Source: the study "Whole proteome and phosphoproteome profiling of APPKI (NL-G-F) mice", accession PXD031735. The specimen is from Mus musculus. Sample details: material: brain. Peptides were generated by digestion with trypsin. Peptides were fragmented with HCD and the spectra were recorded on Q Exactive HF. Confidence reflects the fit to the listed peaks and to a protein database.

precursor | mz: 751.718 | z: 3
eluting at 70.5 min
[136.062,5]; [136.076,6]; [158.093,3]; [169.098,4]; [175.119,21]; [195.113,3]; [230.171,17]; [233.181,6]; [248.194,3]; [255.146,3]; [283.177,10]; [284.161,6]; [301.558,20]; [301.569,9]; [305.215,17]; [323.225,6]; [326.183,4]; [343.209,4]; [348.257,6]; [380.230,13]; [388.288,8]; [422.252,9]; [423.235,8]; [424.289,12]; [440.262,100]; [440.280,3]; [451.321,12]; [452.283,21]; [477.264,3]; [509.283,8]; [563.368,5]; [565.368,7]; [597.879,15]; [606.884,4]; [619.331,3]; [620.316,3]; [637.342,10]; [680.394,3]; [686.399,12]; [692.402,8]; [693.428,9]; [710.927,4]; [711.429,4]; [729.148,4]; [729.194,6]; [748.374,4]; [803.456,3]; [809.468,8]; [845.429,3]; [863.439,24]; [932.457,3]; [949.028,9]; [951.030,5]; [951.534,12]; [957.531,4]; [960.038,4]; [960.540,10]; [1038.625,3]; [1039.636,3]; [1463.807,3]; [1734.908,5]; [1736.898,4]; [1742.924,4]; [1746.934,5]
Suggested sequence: (tmtpro)-FLQK(tmtpro)S(ph)PEQS(ph)PPAR
Reliability: 99%
Other contenders: none
Elemental formula: C82[13C]14H157N21[15N]4O32P2; Theoretical neutral mass: 2252.1253 Da; Matched intensity: 52%; Backbone bonds with an ion: 7 of 12; Taxon: Mus musculus; Neutral mass: 2252.132 Da; Order taken from the database: S5-S9, P11-A12
Annotation: 440.262 [y4], 863.439 [y8-H3PO4], 175.119 [y1], 452.283 [b1], 305.215 [whole tag], 597.879 [b5-H3PO4++], 424.289 [a1], 637.342 [y6-H3PO4], 693.428 [b3], 422.252 [y4-H2O], 423.235 [y4-NH3], 509.283 [y5-H3PO4], 565.368 [b2], 563.368 [b4++], 711.429 [b7-H3PO4++ isotope], 326.183 [y3-NH3], 710.927 [b7-H3PO4++], 343.209 [y3], 169.098 [int. PA], 158.093 [y1-NH3], 195.113 [int. PP], 255.146 [y5-H3PO4++]